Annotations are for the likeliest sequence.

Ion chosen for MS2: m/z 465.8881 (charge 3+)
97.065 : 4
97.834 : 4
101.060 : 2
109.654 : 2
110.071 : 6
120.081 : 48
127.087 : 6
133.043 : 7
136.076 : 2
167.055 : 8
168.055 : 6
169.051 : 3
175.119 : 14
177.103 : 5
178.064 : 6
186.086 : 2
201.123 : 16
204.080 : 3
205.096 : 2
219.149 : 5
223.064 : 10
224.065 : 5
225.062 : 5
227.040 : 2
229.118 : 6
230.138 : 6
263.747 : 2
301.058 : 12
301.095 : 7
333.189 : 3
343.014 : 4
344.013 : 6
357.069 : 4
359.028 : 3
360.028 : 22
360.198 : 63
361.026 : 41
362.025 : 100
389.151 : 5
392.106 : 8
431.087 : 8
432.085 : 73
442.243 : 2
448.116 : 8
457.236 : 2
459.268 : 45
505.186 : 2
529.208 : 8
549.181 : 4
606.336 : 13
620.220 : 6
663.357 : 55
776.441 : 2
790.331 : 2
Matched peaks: 120.08 [immonium F]; 133.04 [immonium C(cam)]; 175.12 [y1]; 177.10 [internal GF-CO]; 186.09 [internal GQ]; 201.12 [a2]; 205.10 [internal GF]; 229.12 [b2]; 230.14 [y4 2+]; 360.20 [y3]; 389.15 [b3]; 392.11 [internal C(cam)C(cam)A]; 442.24 [y4-NH3]; 459.27 [y4]; 505.19 [internal LC(cam)C(cam)A]; 549.18 [b4]; 606.34 [y5]; 620.22 [b5]; 663.36 [y6]; 776.44 [y7]; 790.33 [b7]
Peptide call: DLC(cam)C(cam)ALGFVGQR (0.99)
Modified residues: carbamidomethylation on C3 and carbamidomethylation on C4
Elemental formula: C58H94N18O18S2
Calculated mass: 1394.6435 Da
Intensity explained: 45%
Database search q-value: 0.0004
Protein match: Acetyltransferase PA5475 (PA5475, Q9HT95)
Position in protein: 161-172
Taxon: Pseudomonas aeruginosa

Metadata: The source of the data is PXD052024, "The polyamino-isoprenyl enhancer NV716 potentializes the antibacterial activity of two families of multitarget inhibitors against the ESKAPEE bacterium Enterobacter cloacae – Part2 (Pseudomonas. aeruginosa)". Biological source: Pseudomonas aeruginosa BWHPSA046. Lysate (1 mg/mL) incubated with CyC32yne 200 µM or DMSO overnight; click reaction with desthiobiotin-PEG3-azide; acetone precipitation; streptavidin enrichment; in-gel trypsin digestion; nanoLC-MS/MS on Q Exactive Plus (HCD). The sample: strain: PAO1; material: total cell lysate; extract: streptavidin enrichment of desthiobiotin-clicked proteins. Proteolysis was carried out with trypsin. Instrument: Q Exactive Plus. Peaks come from MaxQuant's processed lists, in which most multiply charged fragments are given as 1+.